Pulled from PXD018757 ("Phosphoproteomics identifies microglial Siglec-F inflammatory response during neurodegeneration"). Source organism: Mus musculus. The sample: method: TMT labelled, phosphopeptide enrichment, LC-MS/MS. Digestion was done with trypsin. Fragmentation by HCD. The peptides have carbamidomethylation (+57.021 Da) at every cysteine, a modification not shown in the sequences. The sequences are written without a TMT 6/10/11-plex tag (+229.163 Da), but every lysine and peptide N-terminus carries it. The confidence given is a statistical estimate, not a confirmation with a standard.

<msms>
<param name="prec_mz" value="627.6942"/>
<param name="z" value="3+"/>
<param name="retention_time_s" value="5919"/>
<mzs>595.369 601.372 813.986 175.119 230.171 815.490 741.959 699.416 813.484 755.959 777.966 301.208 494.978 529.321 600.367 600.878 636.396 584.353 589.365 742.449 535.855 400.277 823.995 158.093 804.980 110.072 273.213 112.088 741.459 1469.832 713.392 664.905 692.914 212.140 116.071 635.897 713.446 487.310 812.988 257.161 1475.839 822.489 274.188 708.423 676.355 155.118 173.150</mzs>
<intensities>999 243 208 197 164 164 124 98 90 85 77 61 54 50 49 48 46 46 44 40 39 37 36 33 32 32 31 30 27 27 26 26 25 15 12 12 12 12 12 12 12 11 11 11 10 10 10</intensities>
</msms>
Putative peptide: AVEALKEAGS[+79.9663]IVR
Probability correct: 99%
Modified residues: phosphorylation on S10
Formula: C74[13C]8H144N19[15N]2O26P
Calculated monoisotopic mass: 1880.0538 Da
Error: +3.7 ppm
Intensity explained: 22%
Bonds covered: 8 of 12
Ion assignments:
  112.09 imm(R-17)
  158.09 y1-17
  175.12 y1
  230.17 intact tag
  257.16 y2-17
  273.21 a1
  274.19 y2
  301.21 b1
  400.28 b2
  529.32 b3
  535.86 b6^2
  584.35 y6-98
  635.90 b8^2
  713.39 y7-98
  713.45 b5